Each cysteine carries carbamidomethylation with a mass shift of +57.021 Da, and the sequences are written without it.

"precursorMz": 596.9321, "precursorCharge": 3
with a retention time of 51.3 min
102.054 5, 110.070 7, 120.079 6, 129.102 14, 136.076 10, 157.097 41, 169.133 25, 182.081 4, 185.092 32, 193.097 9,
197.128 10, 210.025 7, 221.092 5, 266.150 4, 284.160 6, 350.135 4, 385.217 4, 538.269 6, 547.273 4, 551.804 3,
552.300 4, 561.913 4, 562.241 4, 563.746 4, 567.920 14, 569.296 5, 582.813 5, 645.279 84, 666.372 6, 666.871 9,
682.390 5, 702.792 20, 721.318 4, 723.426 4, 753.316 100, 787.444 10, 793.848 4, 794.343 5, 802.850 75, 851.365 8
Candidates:
#1 SPVTDFREACCRQY (confidence 90%)
Modifications: only the fixed ones; Molecular formula: C74H113N23O25S2; Calculated monoisotopic mass: 1787.7719 Da; Share of listed intensity explained: 77%; Bond coverage: 6 of 13; Species: Homo sapiens
What each peak is: y11 2+ at 753.316, y9 2+ at 645.279, y12 2+ at 802.850, a2 at 157.097, b2 at 185.092, internal PV-CO at 169.133, y10 2+ at 702.792, y13 3+ at 567.920, immonium Y at 136.076, internal PV at 197.128, immonium F at 120.079, b3 at 284.160, y12-NH3 2+ at 794.343, immonium E at 102.054, b3-H2O at 266.150, y12-H2O 2+ at 793.848, y1 at 182.081

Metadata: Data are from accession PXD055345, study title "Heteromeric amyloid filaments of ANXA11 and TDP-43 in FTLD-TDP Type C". The sample was sourced from Homo sapiens. The sample: material: prefrontal cortex, sarkosyl-insoluble filament extract; clinical group: FTLD-TDP type C; extract: sarkosyl-insoluble, chymotrypsin digest; fraction: 3. The digest was prepared with chymotrypsin. Instrument and fragmentation method: Q Exactive Plus, HCD.